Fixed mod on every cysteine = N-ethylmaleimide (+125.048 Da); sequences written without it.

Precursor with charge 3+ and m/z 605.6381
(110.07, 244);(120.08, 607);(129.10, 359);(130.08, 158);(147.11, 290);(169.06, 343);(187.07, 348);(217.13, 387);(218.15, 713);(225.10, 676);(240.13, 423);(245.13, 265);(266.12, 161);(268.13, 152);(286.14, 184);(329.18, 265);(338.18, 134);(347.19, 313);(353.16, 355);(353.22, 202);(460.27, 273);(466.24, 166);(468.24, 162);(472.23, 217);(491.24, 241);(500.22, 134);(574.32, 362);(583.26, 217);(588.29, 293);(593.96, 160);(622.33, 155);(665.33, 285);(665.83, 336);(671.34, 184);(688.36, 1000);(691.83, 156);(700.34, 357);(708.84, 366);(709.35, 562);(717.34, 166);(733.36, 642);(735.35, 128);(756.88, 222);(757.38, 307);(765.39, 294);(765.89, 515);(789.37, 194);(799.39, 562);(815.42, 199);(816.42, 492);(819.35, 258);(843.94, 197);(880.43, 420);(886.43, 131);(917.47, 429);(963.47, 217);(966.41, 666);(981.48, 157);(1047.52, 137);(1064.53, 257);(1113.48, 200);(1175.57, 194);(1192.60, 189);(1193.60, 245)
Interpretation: EGVLSHQFTQNNLEAK
Certainty: 99%
Alternatives: n/a
Mods: none
Elemental formula: C78H123N23O27
Mass error: -1.9 ppm
Cleavages seen: 14 of 15
Observed mass: 1813.892 Da
Labelled peaks:
(110.07, 244) "immonium H";(120.08, 607) "immonium F";(129.10, 359) "y1-H2O";(130.08, 158) "y1-NH3";(147.11, 290) "y1";(169.06, 343) "b2-H2O";(187.07, 348) "b2";(217.13, 387) "unknown";(218.15, 713) "y2";(225.10, 676) "internal SH";(240.13, 423) "unknown";(245.13, 265) "unknown";(266.12, 161) "internal HQ";(268.13, 152) "b3-H2O";(286.14, 184) "b3";(329.18, 265) "y3-H2O";(338.18, 134) "internal LSH";(347.19, 313) "y3";(353.16, 355) "internal SHQ";(353.22, 202) "unknown";(460.27, 273) "y4";(466.24, 166) "internal LSHQ";(468.24, 162) "b5-H2O";(472.23, 217) "unknown";(491.24, 241) "b9-H2O^2+";(500.22, 134) "internal SHQF";(574.32, 362) "y5";(583.26, 217) "unknown";(588.29, 293) "y10-NH3^2+";(593.96, 160) "unknown";(622.33, 155) "unknown";(665.33, 285) "y11^2+";(665.83, 336) "y11^2+ isotope";(671.34, 184) "y6-NH3";(688.36, 1000) "y6";(691.83, 156) "unknown";(700.34, 357) "y12-NH3^2+";(708.84, 366) "y12^2+";(709.35, 562) "y12^2+ isotope";(717.34, 166) "unknown";(733.36, 642) "b7-H2O";(735.35, 128) "unknown";(756.88, 222) "y13-NH3^2+";(757.38, 307) "y13-NH3^2+ isotope";(765.39, 294) "y13^2+";(765.89, 515) "y13^2+ isotope";(789.37, 194) "unknown";(799.39, 562) "unknown";(815.42, 199) "unknown";(816.42, 492) "y7";(819.35, 258) "unknown";(843.94, 197) "unknown";(880.43, 420) "b8-H2O";(886.43, 131) "unknown";(917.47, 429) "y8";(963.47, 217) "unknown";(966.41, 666) "unknown";(981.48, 157) "b9-H2O";(1047.52, 137) "y9-NH3";(1064.53, 257) "y9";(1113.48, 200) "unknown";(1175.57, 194) "y10-NH3";(1192.60, 189) "y10";(1193.60, 245) "y10 isotope"

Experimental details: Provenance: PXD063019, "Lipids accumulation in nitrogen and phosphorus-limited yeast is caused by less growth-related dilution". Organisms in this study: Yarrowia lipolytica and Rhodotorula toruloides. Sample conditions: strain: IFO0880; material: cells; method: label-free data-dependent acquisition, Orbitrap Fusion Lumos. The peptides result from digestion with trypsin. Peptide fragmentation: HCD.